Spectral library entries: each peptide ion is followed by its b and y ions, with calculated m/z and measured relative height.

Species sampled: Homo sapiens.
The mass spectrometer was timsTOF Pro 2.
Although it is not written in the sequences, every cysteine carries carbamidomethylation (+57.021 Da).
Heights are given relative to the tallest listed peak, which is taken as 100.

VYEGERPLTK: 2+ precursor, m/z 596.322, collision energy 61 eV
147.113 / 2 "y1"
248.160 / 20 "y2"
263.139 / 7 "b2"
361.245 / 4 "y3"
392.182 / 1 "b3"
449.203 / 2 "b4"
458.297 / 18 "y4"
578.246 / 2 "b5"
614.398 / 16 "y5"
734.347 / 5 "b6"
743.441 / 8 "y6"
800.462 / 66 "y7"
831.400 / 2 "b7"
929.505 / 100 "y8"
944.484 / 3 "b8"
1045.531 / 2 "b9"
1092.568 / 38 "y9"

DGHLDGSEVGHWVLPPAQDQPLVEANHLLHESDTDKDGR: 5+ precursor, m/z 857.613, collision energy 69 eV
212.103 / 36 "b4^2"
232.140 / 71 "y2"
310.115 / 53 "b3"
346.172 / 24 "y6^2"
347.167 / 7 "y3"
406.164 / 14 "b8^2"
423.199 / 35 "b4"
447.202 / 24 "y8^2"
475.262 / 16 "y4"
484.209 / 17 "b10^2"
538.226 / 26 "b5"
552.739 / 32 "b11^2"
580.252 / 18 "y10^2"
590.289 / 7 "y5"
595.247 / 15 "b6"
636.794 / 27 "y11^2"
645.779 / 100 "b12^2"
682.279 / 18 "b7"
691.337 / 15 "y6"
693.336 / 17 "y12^2"
695.313 / 35 "b13^2"
751.855 / 42 "b14^2"
800.381 / 8 "b15^2"
806.364 / 8 "y7"
811.322 / 22 "b8"
848.908 / 14 "b16^2"
854.406 / 16 "y15^2"
893.396 / 31 "y8"
910.390 / 13 "b9"
918.927 / 25 "y16^2"
948.455 / 8 "b18^2"
967.412 / 25 "b10"
968.461 / 17 "y17^2"
1005.969 / 18 "b19^2"
1022.439 / 17 "y9"
1025.003 / 20 "y18^2"
1073.530 / 26 "y19^2"
1104.470 / 14 "b11"
1159.497 / 16 "y10"
1224.601 / 14 "b23^2"
1259.102 / 22 "y22^2"
1272.582 / 3 "y11"
1290.550 / 3 "b12"
1324.641 / 12 "b25^2"
1385.666 / 17 "y12"
1389.618 / 8 "b13"
1502.702 / 19 "b14"
1506.734 / 8 "b28^2"
1590.789 / 6 "y28^2"
1636.767 / 15 "y14"
1836.847 / 8 "y16"

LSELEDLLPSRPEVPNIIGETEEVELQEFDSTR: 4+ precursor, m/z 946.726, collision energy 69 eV
313.151 / 53 "y5^2"
330.166 / 50 "b3"
363.199 / 48 "y3"
478.226 / 41 "y4"
498.243 / 10 "y8^2"
625.294 / 15 "y5"
627.340 / 49 "b11^2"
687.320 / 56 "b6"
754.337 / 100 "y6"
789.922 / 58 "b14^2"
800.404 / 35 "b7"
882.395 / 59 "y7"
895.470 / 47 "b16^2"
913.488 / 19 "b8"
952.012 / 47 "b17^2"
995.479 / 36 "y8"
1008.554 / 59 "b18^2"
1101.586 / 44 "b20^2"
1124.522 / 31 "y9"
1216.631 / 35 "b22^2"
1223.590 / 41 "y10"
1253.674 / 19 "b11"
1352.633 / 19 "y11"
1387.678 / 33 "y24^2"
1481.675 / 31 "y12"
1492.746 / 7 "y26^2"
1578.837 / 61 "b14"
1768.787 / 19 "y15"
1903.017 / 8 "b17"

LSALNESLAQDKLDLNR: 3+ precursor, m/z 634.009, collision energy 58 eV
175.119 / 18 "y1"
201.123 / 12 "b2"
272.160 / 21 "b3"
289.162 / 49 "y2"
379.730 / 20 "y6^2"
402.246 / 55 "y3"
437.243 / 24 "y7^2"
517.273 / 100 "y4"
536.791 / 39 "y9^2"
593.333 / 12 "y10^2"
628.330 / 10 "b6"
630.357 / 43 "y5"
636.849 / 41 "y11^2"
692.378 / 21 "b13^2"
701.370 / 16 "y12^2"
715.362 / 13 "b7"
749.891 / 15 "b14^2"
758.392 / 18 "y13^2"
758.452 / 30 "y6"
814.934 / 11 "y14^2"
850.452 / 17 "y15^2"
863.455 / 2 "b16^2"
873.479 / 47 "y7"
893.968 / 14 "y16^2"
1001.537 / 34 "y8"
1072.575 / 67 "y9"
1185.659 / 12 "y10"
1272.691 / 26 "y11"
1401.733 / 13 "y12"
1498.775 / 5 "b14"
1515.776 / 16 "y13"

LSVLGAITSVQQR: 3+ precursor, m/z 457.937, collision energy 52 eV
303.178 / 41 "y2"
431.236 / 58 "y3"
530.305 / 49 "y4"
617.337 / 64 "y5"
718.384 / 100 "y6"
831.468 / 91 "y7"
902.505 / 62 "y8"
959.527 / 84 "y9"

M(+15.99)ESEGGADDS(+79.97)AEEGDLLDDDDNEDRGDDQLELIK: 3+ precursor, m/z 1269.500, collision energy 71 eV
260.197 / 84 "y2"
277.085 / 84 "b2"
364.117 / 98 "b3"
373.281 / 46 "y3"
493.160 / 42 "b4"
502.324 / 46 "y4"
550.181 / 43 "b5"
593.825 / 53 "y10^2"
607.203 / 60 "b6"
615.408 / 43 "y5"
651.338 / 64 "y11^2"
678.240 / 62 "b7"
715.860 / 68 "y12^2"
743.466 / 34 "y6"
772.881 / 67 "y13^2"
793.267 / 69 "b8"
830.395 / 84 "y14^2"
858.493 / 48 "y7"
887.908 / 46 "y15^2"
908.294 / 48 "b9"
945.422 / 61 "y16^2"
1002.935 / 71 "y17^2"
1030.542 / 22 "y9"
1059.477 / 48 "y18^2"
1116.019 / 42 "y19^2"
1186.643 / 46 "y10"
1266.565 / 54 "y22^2"
1275.372 / 33 "b12"
1331.086 / 43 "y23^2"
1388.980 / 49 "b25^2"
1404.414 / 37 "b13"
1450.104 / 26 "y25^2"
1461.436 / 8 "b14"
1507.617 / 9 "y26^2"
1532.517 / 16 "b28^2"
1576.463 / 45 "b15"
1629.160 / 46 "y29^2"
1657.671 / 100 "y30^2"
1689.547 / 8 "b16"
1722.192 / 55 "y31^2"
1765.708 / 31 "y32^2"
1774.809 / 10 "y15"
1802.631 / 39 "b17"
1830.229 / 54 "y33^2"

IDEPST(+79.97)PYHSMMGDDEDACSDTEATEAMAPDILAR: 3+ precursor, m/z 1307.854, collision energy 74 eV
175.119 / 9 "y1"
229.118 / 8 "b2"
246.156 / 13 "y2"
294.179 / 15 "y5^2"
342.706 / 10 "y6^2"
358.161 / 9 "b3"
359.240 / 19 "y3"
455.214 / 9 "b4"
472.324 / 44 "y4"
479.263 / 7 "y9^2"
542.246 / 8 "b5"
587.351 / 9 "y5"
604.237 / 7 "b10^2"
629.827 / 3 "y12^2"
684.404 / 100 "y6"
723.260 / 7 "b6"
755.441 / 84 "y7"
886.482 / 26 "y8"
957.519 / 35 "y9"
1036.369 / 6 "b18^2"
1086.561 / 16 "y10"
1159.900 / 4 "b20^2"
1187.609 / 15 "y11"
1207.467 / 9 "b10"
1217.413 / 7 "b21^2"
1258.646 / 21 "y12"
1267.937 / 14 "b22^2"
1332.458 / 12 "b23^2"
1367.977 / 10 "b24^2"
1387.689 / 8 "y13"
1418.501 / 3 "b25^2"
1469.548 / 7 "b12"
1483.022 / 9 "b26^2"
1488.736 / 4 "y14"
1518.541 / 8 "b27^2"
1526.569 / 3 "b13"
1584.061 / 9 "b28^2"
1603.763 / 1 "y15"
1619.579 / 6 "b29^2"
1641.596 / 3 "b14"
1690.659 / 10 "y30^2"
1690.795 / 8 "y16"
1734.175 / 7 "y31^2"
1782.161 / 7 "b32^2"
1838.703 / 9 "b33^2"
1874.222 / 1 "b34^2"
1904.736 / 7 "y34^2"

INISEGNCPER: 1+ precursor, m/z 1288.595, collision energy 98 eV
228.134 / 85 "b2"
304.162 / 7 "y2"
341.218 / 32 "b3"
401.214 / 100 "y3"
428.250 / 44 "b4"
557.293 / 10 "b5"
561.245 / 29 "y4"
614.314 / 7 "b6"
675.288 / 14 "y5"
728.357 / 10 "b7"
732.309 / 70 "y6"
861.352 / 9 "y7"
888.388 / 13 "b8"
948.384 / 9 "y8"
1061.468 / 12 "y9"
1175.511 / 10 "y10"

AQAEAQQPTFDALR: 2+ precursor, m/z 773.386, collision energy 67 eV
175.119 / 12 "y1"
200.103 / 10 "b2"
271.140 / 14 "b3"
288.203 / 7 "y2"
359.240 / 27 "y3"
400.183 / 6 "b4"
471.220 / 14 "b5"
474.267 / 11 "y4"
599.278 / 13 "b6"
621.336 / 14 "y5"
722.383 / 9 "y6"
727.337 / 8 "b7"
819.436 / 100 "y7"
947.495 / 21 "y8"
1075.553 / 24 "y9"
1146.590 / 32 "y10"
1187.533 / 4 "b11"
1258.570 / 6 "b12"
1275.633 / 12 "y11"
1346.670 / 30 "y12"